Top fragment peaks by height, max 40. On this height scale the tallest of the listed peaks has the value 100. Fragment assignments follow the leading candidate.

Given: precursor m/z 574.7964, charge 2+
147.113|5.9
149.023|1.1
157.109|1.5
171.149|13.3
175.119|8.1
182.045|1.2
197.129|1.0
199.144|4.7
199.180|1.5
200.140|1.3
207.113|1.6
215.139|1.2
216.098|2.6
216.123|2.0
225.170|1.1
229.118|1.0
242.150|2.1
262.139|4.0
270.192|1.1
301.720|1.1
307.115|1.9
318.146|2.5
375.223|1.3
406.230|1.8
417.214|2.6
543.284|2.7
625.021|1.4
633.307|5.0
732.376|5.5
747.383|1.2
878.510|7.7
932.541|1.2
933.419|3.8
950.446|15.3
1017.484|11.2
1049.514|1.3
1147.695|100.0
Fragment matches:
m/z 147.113: y1 +K
m/z 262.139: y2 +D
m/z 375.223: y3 +I
m/z 633.307: y5 +EE
m/z 732.376: y6 +V
m/z 950.446: y7 +W[+31.9898]
m/z 1049.514: y8 +V
m/z 199.144: b2 +VV
m/z 417.214: b3 +W[+31.9898]
m/z 933.419: y7-17
m/z 171.149: a2
Best hit: VVW[+31.9898]VEEIDK
Chance of being right: 45%
Also possible: VVW[+31.9898]VEELDK (confidence 45%)

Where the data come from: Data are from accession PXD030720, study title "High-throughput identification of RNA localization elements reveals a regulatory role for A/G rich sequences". organism=Mus musculus. The study identifies RNA sequence elements in mouse 3′ UTRs that direct transcripts to neurites, using a massively parallel reporter assay in neuronal cell lines. Proteins binding the identified localization elements were found by pull-down with desthiobiotinylated RNA probes from lysates of differentiated CAD or N2a cells, followed by LC-MS/MS. Cleavage enzyme: trypsin. Recorded on Q Exactive HF. Multiply charged fragments may be listed at their singly charged m/z, since the data were charge-deconvoluted.